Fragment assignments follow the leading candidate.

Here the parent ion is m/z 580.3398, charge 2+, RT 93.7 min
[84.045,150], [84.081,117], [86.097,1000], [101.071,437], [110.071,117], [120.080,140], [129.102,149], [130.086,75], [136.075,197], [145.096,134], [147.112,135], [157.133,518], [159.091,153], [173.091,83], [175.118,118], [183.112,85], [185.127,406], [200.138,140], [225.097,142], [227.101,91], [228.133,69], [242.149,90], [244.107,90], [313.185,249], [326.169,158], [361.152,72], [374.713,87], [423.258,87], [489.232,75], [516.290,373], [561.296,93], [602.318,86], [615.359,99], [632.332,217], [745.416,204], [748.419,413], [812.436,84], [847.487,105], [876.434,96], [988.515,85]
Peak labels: 84.045 [imm E-H2O]; 84.081 [imm K-NH3]; 86.097 [imm L/I]; 101.071 [imm Q]; 129.102 [y1-H2O]; 130.086 [y1-NH3]; 136.075 [imm Y]; 147.112 [y1]; 157.133 [a2]; 185.127 [b2]; 200.138 [int QV-CO]; 227.101 [int PE]; 228.133 [int QV]; 242.149 [int LQ]; 313.185 [b3]; 326.169 [int VPE]; 374.713 [y6 2+]; 423.258 [y3]; 489.232 [int PEVY]; 602.318 [int PEVYL]; 748.419 [y6]; 847.487 [y7]
Potential peptides:
- ALQVPEVYLK	99%
PTMs: none
Molecular formula: C55H90N12O15
Calculated mass: 1158.6649 Da
Precursor mass error: +0.2 ppm
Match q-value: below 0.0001
Observed mass: 1158.665 Da

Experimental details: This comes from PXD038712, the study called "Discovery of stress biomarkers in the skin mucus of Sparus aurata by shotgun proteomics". This one is from Sparus aurata. Sample conditions: material: skin mucus; treatment: hypoxia. Proteolysis was carried out with trypsin. Instrument: Q Exactive.